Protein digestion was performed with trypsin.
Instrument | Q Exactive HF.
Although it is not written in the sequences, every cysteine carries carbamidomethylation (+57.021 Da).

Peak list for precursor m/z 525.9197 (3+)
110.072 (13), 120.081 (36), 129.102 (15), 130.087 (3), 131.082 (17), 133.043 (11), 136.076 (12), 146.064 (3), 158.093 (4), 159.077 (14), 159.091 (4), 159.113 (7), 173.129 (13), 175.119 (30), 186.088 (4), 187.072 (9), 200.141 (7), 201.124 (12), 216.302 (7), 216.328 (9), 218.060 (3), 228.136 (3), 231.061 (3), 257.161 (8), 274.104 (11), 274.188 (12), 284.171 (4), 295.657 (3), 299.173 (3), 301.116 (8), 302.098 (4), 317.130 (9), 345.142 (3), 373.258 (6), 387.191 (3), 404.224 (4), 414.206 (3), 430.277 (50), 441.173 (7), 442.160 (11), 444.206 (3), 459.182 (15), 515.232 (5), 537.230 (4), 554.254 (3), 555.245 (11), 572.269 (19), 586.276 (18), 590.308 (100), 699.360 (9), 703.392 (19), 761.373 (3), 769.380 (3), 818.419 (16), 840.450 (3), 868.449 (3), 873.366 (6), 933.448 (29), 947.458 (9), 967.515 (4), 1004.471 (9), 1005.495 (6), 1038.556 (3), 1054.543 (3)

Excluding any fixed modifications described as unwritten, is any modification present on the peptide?
No, nothing to report.

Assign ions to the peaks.
175.119  y1 +R
274.188  y2 +V
373.258  y3 +V
430.277  y4 +G
590.308  y5 +C
295.657  y5 2+
703.392  y6 +I
818.419  y7 +D
933.448  y8 +D
159.077  b2 +SA
274.104  b3 +D
345.142  b4 +A
459.182  b5 +N
572.269  b6 +I
873.366  b9 +ADD
158.093  y1-NH3
257.161  y2-NH3
441.173  b5-H2O
442.160  b5-NH3
554.254  b6-H2O
555.245  b6-NH3
131.082  a2
186.088  AN internal
187.072  AD internal
200.141  NI-CO internal
218.060  CG internal
228.136  NI internal
231.061  DD internal
299.173  ANI internal
301.116  DAN internal
302.098  ADD internal
317.130  CGV internal
133.043  imm C(cam)

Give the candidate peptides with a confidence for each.
1. SADANIADDICGVVR (0.99)

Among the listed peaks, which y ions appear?
y1, y2, y3, y4, y5, y6, y7 and y8.

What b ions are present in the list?
b2, b3, b4, b5, b6 and b9.

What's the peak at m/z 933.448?
The m/z 933.448 peak is y8, meaning the last 8 residues (DDICGVVR), charge 1+.

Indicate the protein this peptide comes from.
Triosephosphate isomerase (tpiA, P72484), residues 178 to 192.